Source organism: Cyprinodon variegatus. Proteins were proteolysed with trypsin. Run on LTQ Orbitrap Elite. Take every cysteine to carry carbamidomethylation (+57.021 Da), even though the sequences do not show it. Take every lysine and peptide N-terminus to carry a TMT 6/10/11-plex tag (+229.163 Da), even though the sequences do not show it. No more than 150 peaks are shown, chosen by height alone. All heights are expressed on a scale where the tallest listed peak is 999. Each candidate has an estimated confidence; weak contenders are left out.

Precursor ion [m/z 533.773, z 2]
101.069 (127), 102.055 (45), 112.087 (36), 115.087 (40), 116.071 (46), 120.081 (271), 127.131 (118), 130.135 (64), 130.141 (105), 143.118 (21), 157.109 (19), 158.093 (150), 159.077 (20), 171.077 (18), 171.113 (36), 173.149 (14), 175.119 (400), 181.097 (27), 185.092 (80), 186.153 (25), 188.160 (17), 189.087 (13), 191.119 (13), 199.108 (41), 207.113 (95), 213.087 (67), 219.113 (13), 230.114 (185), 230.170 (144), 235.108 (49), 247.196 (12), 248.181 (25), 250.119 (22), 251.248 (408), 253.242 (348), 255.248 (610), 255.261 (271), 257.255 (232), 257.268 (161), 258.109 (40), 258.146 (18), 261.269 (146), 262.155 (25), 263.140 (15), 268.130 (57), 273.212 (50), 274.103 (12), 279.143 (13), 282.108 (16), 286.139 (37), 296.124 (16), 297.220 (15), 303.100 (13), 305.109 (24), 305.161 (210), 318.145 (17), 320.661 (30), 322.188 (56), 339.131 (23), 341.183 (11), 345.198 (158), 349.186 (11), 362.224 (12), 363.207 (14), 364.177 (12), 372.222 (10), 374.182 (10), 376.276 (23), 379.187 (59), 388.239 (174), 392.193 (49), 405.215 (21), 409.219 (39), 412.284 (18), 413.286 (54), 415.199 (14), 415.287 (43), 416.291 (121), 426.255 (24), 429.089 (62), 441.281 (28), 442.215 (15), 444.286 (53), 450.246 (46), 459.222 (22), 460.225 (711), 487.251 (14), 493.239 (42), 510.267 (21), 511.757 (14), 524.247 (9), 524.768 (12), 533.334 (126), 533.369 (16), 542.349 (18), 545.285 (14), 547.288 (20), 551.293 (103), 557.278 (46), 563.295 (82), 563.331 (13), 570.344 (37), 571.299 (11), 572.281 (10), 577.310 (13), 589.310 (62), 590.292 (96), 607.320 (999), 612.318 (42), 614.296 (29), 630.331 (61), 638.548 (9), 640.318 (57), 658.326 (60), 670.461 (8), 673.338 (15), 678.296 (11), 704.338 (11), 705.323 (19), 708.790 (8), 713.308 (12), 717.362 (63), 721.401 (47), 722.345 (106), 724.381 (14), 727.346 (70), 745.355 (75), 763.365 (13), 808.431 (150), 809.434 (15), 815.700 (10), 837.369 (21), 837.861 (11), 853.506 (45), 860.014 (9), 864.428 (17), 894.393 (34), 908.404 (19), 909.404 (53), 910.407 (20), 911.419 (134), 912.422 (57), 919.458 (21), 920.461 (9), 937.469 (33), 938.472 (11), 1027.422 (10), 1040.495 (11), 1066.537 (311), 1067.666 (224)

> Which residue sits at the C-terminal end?
That is arginine (R).

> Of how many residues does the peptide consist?
Its length is 7 residues.

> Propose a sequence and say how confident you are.
DDPTSFR
Chance of being right: 0.99
Competing matches: none in contention

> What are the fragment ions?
{"607.320": "y5", "460.225": "b2", "175.119": "y1", "1066.537": "precursor", "120.081": "imm. F", "305.161": "y2-NH3", "345.198": "b1", "158.093": "y1-NH3", "230.170": "cleaved tag", "127.131": "reporter ion", "722.345": "y6", "130.141": "reporter ion", "590.292": "y5-NH3", "745.355": "b5", "727.346": "b5-H2O", "130.135": "reporter ion", "717.362": "a5", "589.310": "y5-H2O", "630.331": "a4", "658.326": "b4", "268.130": "PTS-H2O internal", "640.318": "b4-H2O", "322.188": "y2", "392.193": "y3-NH3", "557.278": "b3", "493.239": "y4-NH3", "409.219": "y3", "286.139": "PTS internal", "112.087": "imm. R-NH3", "510.267": "y4", "705.323": "y6-NH3", "157.109": "y1-H2O", "442.215": "b2-H2O", "524.768": "precursor-H2O^2", "704.338": "y6-H2O"}

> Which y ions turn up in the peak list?
y1, y2, y3, y4, y5 and y6.

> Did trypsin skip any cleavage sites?
Missed cleavages: none.

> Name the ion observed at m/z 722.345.
mz=722.345; ion=y6; description=the last 6 residues (DPTSFR), charge 1+

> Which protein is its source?
Protein transport protein SEC23 (A0A3Q2GNZ3), residues 564 to 570.